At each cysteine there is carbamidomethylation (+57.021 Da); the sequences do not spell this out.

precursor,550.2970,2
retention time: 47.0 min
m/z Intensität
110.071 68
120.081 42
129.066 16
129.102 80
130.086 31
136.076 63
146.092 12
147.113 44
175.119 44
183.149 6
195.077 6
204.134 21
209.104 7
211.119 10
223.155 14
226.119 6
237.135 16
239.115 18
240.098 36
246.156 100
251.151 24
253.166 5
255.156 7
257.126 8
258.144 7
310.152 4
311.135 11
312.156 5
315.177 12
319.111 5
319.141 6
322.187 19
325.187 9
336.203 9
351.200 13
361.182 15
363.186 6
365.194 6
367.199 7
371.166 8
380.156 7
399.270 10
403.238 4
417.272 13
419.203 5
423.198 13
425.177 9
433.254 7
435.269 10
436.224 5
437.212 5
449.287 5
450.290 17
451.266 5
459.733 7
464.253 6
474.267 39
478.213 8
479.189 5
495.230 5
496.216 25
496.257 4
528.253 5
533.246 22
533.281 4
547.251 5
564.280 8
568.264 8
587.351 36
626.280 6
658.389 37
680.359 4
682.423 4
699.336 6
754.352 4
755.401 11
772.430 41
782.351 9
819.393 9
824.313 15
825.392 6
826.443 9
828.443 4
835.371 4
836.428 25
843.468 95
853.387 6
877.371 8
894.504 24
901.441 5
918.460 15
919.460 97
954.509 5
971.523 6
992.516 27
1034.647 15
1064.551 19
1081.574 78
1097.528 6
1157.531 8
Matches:
1. QQANAILDAR [0.99]
Modified residues: none | Monoisotopic mass: 1098.5782 Da | Intensity explained: 33% | Bond coverage: 9 of 9 | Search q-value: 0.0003 | Neutral mass: 1098.579 Da | Order not shown by the fragments: none
Labelled peaks: y1 175.119, y2 246.156, y3 361.182, y4 474.267, y5 587.351, y6 658.389, y7 772.430, y8 843.468, y9 971.523, b2 257.126, y7-NH3 755.401, y8-NH3 826.443, y9-NH3 954.509, b2-H2O 239.115, b2-NH3 240.098, b3-H2O 310.152, b3-NH3 311.135, b4-NH3 425.177, b5-H2O 495.230, b5-NH3 496.216, b8-H2O 836.428

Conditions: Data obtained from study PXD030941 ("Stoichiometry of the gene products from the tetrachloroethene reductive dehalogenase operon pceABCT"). The peptides come from proteins digested with trypsin. What were the spectra measured on? Orbitrap Exploris 480.